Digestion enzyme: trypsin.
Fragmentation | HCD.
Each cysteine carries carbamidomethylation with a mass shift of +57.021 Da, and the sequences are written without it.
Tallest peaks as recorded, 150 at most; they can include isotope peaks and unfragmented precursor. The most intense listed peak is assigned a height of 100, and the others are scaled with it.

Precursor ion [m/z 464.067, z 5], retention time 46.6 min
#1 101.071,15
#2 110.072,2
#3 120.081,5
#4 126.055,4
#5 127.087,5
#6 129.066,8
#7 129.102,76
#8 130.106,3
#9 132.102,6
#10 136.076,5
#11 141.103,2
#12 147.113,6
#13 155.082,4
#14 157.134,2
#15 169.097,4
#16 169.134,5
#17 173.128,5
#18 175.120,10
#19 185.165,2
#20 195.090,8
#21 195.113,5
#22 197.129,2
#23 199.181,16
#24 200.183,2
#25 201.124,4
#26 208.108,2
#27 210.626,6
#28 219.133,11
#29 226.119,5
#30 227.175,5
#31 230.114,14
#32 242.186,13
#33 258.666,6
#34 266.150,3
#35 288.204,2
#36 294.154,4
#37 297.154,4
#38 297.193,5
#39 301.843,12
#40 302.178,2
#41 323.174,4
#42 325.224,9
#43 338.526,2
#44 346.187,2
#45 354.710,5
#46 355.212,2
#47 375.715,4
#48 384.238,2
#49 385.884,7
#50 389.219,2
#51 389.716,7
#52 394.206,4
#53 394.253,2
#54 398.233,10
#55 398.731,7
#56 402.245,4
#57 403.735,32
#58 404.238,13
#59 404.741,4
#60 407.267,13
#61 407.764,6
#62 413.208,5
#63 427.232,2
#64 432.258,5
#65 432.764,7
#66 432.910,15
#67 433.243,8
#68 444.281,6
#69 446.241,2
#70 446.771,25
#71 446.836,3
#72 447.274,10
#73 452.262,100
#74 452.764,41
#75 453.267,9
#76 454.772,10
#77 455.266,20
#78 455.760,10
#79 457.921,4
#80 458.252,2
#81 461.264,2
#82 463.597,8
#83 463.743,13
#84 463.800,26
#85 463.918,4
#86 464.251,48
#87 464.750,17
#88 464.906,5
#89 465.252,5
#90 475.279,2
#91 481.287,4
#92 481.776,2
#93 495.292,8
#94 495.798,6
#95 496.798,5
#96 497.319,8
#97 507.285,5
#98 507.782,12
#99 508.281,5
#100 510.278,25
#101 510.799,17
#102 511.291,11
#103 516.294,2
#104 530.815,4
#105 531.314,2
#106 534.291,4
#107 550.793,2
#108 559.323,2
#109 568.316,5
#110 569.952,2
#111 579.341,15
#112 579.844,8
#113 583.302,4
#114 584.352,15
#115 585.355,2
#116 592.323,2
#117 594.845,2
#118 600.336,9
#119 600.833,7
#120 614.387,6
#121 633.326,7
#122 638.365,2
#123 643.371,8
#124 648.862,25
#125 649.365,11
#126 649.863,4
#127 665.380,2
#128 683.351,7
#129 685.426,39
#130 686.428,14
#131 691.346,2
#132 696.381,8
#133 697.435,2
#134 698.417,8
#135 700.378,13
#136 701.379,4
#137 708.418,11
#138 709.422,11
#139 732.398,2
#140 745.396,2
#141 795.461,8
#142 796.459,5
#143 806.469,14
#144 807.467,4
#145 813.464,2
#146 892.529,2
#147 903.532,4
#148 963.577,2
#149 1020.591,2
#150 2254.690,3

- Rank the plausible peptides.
  * AGPPPYIKPVPPAQPPAKPHTR (99%)

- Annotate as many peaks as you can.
  175.12 y1 +R, 510.28 y4 +PHT, 638.37 y5 +K, 709.42 y6 +A, 806.47 y7 +P, 403.74 y7(2+), 903.53 y8 +P, 452.26 y8(2+), 301.84 y8(3+), 516.29 y9(2+) +Q, 600.34 y11(2+) +PA, 648.86 y12(2+) +P, 432.91 y12(3+), 665.38 y18(3+), 129.07 b2 +AG, 226.12 b3 +P, 323.17 b4 +P, 696.38 b7 +PYI, 461.26 b9(2+) +KP, 1020.59 b10 +V, 510.80 b10(2+), 559.32 b11(2+) +P, 643.37 b13(2+) +PA, 507.29 y9-H2O(2+), 507.78 y9-NH3(2+), 208.11 b3-H2O, 101.07 a2, 266.15 PPA internal, 297.15 PAQ internal, 297.19 PAK internal, 325.22 KPV internal, 394.21 PPAQ internal, 568.32 PPPYI internal, 110.07 imm H, 136.08 imm Y, 302.18 y8(3+)+i, 404.24 y7(2+)+i, 404.74 y7(2+)+2i, 433.24 y12(3+)+i, 452.76 y8(2+)+i, 453.27 y8(2+)+2i, 508.28 y9-NH3(2+)+i, 600.83 y11(2+)+i, 649.37 y12(2+)+i, 649.86 y12(2+)+2i, 807.47 y7+i